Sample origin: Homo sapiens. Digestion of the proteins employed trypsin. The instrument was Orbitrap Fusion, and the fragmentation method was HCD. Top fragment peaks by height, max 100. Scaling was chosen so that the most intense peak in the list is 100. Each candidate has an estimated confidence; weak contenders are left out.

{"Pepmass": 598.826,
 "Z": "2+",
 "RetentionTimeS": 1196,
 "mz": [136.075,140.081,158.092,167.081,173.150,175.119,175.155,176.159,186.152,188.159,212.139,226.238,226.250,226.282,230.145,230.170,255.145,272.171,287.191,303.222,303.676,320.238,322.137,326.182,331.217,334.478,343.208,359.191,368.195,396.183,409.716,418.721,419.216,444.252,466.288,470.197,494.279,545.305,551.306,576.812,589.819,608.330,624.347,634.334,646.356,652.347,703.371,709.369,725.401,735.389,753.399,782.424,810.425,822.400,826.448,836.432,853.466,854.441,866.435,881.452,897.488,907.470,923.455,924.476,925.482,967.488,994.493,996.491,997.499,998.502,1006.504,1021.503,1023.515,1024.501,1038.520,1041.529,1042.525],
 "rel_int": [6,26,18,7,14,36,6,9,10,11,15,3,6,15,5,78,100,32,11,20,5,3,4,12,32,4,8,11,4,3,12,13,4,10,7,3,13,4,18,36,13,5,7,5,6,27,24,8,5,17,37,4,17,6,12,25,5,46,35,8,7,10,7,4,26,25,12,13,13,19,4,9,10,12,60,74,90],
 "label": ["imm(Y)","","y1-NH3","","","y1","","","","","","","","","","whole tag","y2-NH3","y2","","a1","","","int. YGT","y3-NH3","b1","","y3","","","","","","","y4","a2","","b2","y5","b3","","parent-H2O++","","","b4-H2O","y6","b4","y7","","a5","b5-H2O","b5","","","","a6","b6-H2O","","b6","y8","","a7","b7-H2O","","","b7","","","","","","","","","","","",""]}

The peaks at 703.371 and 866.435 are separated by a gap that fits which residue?
Spacing 163.064 -> tyrosine (Y), residue mass 163.063.

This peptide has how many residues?
Peptide length = 9 residues.

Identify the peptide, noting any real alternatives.
[+229.1629]-TYGTTTAPR
Estimated probability: 99%

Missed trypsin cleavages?
No, none.

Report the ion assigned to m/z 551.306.
The signal at m/z 551.306 corresponds to b3, namely the first 3 residues (TYG), charge 1+.